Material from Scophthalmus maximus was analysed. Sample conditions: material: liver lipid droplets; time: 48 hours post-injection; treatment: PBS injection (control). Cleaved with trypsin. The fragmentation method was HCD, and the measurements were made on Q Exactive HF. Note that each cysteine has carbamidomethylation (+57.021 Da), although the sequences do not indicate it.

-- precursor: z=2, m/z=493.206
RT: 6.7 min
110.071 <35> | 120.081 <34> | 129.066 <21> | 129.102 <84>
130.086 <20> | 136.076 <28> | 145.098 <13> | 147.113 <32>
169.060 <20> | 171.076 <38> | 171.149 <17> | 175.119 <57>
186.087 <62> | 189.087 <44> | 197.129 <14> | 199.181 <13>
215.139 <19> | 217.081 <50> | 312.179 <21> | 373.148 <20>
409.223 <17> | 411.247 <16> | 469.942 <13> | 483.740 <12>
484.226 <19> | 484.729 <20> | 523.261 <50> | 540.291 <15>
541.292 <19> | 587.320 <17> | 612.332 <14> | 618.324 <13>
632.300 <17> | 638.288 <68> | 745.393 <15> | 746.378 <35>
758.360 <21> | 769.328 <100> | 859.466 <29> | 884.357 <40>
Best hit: TDMDNAYR
Confidence in the match: 99%
Mods: none
Chemical formula: C39H60N12O16S
Matched intensity: 38%
Observed mass: 984.397 Da
Residues the ladder does not order: A6-Y7
Fragment ions: imm(Y) 136.076, y(1) 175.119, a(2) 189.087, b(2) 217.081, y(3) 409.223, y(4) 523.261, y(5) 638.288, y(6) 769.328, y(7) 884.357